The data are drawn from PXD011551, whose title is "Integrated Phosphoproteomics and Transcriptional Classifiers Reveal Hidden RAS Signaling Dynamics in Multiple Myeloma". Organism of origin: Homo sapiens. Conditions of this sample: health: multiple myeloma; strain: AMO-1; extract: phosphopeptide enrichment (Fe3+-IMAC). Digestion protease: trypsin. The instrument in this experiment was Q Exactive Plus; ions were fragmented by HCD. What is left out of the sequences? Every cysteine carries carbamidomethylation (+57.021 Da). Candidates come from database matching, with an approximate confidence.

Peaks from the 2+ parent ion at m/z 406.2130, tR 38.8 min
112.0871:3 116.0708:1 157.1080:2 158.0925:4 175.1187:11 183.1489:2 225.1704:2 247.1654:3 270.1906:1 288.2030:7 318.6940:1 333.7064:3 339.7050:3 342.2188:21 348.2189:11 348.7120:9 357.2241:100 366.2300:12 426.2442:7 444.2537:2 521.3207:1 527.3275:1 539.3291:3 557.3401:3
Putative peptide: GKVGKS[Phospho]R
How sure: leaning
Measured neutral mass: 810.411 Da
Matched peaks:
175.1187 → y1
342.2188 → b4
157.1080 → y1-H2O
158.0925 → y1-NH3
539.3291 → b6-H3PO4
357.2241 → parent-H3PO4^2
112.0871 → R-NH3 immonium